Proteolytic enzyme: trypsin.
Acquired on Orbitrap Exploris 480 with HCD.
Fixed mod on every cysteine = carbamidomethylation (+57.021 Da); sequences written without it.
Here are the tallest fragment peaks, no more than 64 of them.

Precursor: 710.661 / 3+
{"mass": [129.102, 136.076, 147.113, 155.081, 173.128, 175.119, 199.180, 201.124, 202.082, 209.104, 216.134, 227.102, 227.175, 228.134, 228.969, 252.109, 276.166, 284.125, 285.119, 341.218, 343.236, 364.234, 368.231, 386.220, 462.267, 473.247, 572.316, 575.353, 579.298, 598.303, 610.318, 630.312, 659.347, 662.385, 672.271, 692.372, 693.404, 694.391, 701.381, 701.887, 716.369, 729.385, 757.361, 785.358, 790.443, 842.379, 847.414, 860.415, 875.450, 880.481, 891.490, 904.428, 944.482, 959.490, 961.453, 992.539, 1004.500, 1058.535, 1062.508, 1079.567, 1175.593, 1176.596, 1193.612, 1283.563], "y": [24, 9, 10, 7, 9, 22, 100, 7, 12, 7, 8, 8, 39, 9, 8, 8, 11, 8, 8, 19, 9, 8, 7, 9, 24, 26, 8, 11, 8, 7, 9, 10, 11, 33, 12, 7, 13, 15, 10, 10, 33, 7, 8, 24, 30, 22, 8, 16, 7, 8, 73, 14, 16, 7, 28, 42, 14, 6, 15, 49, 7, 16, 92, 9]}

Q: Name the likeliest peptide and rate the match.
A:
1. HAYQDGIGPETGGMGSVSGPGR (confident, 99%)

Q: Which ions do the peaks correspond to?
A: immonium Y at 136.076; y1 at 175.119; b2 at 209.104; internal GIG at 228.134; internal GPE at 284.125; y4 at 386.220; y5 at 473.247; y6 at 572.316; y7 at 659.347; b6 at 672.271; y8 at 716.369; a7 at 757.361; b7 at 785.358; b8 at 842.379; y9 at 847.414; y10 at 904.428; y11 at 961.453; y12 at 1062.508; b13 at 1283.563
Probably co-isolated: LINSTTQSISVTR (2+, m/z 710.39): b2 at 227.175; y2 at 276.166; b3 at 341.218; y4 at 462.267; y5 at 575.353; y6 at 662.385; y7 at 790.443; y8 at 891.490; y9 at 992.539; y10 at 1079.567; y11 at 1193.612